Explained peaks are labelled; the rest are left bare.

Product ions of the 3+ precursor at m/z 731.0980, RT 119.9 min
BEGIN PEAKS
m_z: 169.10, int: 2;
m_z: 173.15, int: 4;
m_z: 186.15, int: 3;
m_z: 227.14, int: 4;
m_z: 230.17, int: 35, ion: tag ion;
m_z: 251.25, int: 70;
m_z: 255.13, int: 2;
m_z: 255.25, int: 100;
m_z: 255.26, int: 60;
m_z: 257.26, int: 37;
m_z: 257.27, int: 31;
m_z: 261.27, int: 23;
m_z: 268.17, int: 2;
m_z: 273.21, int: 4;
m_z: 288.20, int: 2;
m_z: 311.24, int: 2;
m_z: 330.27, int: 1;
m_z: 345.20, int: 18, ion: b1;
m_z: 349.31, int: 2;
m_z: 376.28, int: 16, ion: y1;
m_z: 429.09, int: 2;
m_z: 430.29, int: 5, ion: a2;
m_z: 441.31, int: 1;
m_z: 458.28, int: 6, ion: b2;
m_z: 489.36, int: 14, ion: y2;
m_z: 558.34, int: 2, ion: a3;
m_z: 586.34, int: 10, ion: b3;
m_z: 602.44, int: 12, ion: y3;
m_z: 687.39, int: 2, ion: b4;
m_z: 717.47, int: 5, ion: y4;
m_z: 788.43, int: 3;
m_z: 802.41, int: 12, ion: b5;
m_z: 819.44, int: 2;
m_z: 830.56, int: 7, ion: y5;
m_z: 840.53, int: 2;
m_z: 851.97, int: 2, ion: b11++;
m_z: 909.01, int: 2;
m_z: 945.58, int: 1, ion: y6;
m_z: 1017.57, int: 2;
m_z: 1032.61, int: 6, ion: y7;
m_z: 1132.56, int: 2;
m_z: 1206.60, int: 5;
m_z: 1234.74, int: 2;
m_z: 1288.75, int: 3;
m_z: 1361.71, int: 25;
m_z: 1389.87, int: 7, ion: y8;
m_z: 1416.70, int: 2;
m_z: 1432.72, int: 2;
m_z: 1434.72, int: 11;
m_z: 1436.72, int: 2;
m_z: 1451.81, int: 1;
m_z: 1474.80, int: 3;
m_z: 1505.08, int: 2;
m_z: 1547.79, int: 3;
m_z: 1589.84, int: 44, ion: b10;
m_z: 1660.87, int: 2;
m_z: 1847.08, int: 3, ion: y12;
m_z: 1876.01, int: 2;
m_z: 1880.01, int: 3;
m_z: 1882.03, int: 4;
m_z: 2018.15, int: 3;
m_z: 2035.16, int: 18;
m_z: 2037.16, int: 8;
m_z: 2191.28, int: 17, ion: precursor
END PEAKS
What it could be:
1. (+229.16)-DLQTDK(+229.16)SDIDILK(+229.16) (confidence 99%)
Mods: a TMT 6/10/11-plex tag on the N-terminus, a TMT 6/10/11-plex tag on K6 and a TMT 6/10/11-plex tag on K13; Theoretical neutral mass: 2190.2716 Da; Precursor error: +0.3 ppm; Protein match: Peroxisomal sarcosine oxidase (A0A3Q2CPC8); Location: 285-297; Measured neutral mass: 2190.272 Da

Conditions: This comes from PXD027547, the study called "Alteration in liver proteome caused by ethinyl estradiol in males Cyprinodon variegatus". Origin (species): Cyprinodon variegatus. The sample: run type: fraction series; material: liver; sex: male; TMT mix: 5 ethinyl estradiol 100 ng/L pools and 5 solvent control (DMSO) pools; time: 7 days exposure. Peptides were generated by digestion with trypsin. The mass spectrometer was LTQ Orbitrap Elite.